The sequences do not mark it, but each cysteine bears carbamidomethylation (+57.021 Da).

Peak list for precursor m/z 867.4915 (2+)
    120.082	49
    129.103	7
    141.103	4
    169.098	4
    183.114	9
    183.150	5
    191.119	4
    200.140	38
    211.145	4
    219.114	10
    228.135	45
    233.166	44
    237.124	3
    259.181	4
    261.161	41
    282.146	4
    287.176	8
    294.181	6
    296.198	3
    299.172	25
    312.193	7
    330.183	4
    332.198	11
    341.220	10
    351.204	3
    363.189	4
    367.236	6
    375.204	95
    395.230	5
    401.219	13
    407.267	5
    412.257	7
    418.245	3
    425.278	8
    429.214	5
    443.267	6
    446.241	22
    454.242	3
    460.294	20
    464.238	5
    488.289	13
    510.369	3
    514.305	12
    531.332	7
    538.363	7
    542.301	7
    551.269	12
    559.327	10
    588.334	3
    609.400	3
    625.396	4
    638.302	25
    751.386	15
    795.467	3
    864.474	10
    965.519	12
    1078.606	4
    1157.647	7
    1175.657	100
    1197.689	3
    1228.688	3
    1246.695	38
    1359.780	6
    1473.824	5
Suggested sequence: FLNIAPLTLLSSTSEK [very strong]
Calculated mass: 1732.9611 Da | Precursor error: +4.2 ppm | Bond coverage: 12 of 15 | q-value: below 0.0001 | Measured neutral mass: 1732.968 Da | Residues whose order the peaks leave open: F1-L2, S14-K16
Explained peaks:
120.082: immonium F
129.103: y1-H2O
141.103: int AP-CO
169.098: int AP
183.150: int PL-CO
200.140: int LN-CO
211.145: int PL
228.135: int LN
233.166: a2
261.161: b2
294.181: int PLT-H2O
299.172: int NIA
312.193: int PLT
341.220: int LNI
363.189: y3
375.204: b3
412.257: int LNIA
425.278: int PLTL
460.294: a4
464.238: y4
488.289: b4
531.332: a5
538.363: int PLTLL
542.301: b5-NH3
551.269: y5
559.327: b5
588.334: y11²⁺
625.396: int PLTLLS
638.302: y6
751.386: y7
864.474: y8
965.519: y9
1078.606: y10
1157.647: y11-H2O
1175.657: y11
1228.688: y12-H2O
1246.695: y12
1359.780: y13
1473.824: y14

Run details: The sample analysed here came from Arabidopsis thaliana. Conditions of this sample: strain: Col-0; genotype: wild type; material: seedlings (cotyledons); treatment: lincomycin; time: 6 days after sowing; extract: soluble protein fraction. Digest: trypsin. Run on Q Exactive.